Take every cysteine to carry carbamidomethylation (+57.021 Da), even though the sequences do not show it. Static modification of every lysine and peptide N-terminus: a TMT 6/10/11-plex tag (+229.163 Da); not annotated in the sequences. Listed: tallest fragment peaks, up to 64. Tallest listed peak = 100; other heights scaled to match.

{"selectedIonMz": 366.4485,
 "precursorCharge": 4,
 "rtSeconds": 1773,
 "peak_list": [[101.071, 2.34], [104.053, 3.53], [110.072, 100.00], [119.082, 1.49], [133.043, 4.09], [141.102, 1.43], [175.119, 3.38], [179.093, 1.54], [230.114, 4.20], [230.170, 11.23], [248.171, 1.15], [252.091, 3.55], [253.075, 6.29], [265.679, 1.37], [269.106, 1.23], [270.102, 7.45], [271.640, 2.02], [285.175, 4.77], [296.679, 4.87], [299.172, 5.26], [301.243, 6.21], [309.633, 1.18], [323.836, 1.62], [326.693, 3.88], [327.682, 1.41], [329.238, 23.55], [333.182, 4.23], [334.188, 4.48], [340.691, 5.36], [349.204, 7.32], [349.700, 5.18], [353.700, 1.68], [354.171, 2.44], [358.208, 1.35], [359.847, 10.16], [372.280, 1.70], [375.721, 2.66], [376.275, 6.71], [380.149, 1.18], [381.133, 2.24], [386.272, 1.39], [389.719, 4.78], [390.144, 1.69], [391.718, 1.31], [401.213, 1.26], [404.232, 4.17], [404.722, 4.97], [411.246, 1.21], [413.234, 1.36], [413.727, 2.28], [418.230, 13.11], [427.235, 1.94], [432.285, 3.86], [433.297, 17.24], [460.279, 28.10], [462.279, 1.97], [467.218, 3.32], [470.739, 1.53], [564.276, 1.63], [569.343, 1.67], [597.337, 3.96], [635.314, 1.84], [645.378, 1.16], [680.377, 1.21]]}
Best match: RHS[+79.9663]WGPGK
Reliability: 99%
Other candidates: none
Mods: phosphorylation on S3
Theoretical neutral mass: 1461.7648 Da
Intensity explained: 44%
Measured neutral mass: 1461.765 Da
Order not shown by the fragments: H2-G5
Fragment matches:
110.072  imm. H
230.170  tag ion
265.679  y3^2
296.679  b3-H3PO4^2
376.275  y1
386.272  b1
389.719  b4-H3PO4^2
418.230  b5-H3PO4^2
433.297  y2
467.218  b5^2

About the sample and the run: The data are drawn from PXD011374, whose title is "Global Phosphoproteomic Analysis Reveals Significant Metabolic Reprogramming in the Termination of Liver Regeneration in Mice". This one is from Mus musculus. Sample details: material: liver; extract: phosphopeptides (IMAC enrichment). Enzyme used for proteolysis: trypsin. These are HCD spectra acquired on Q Exactive Plus.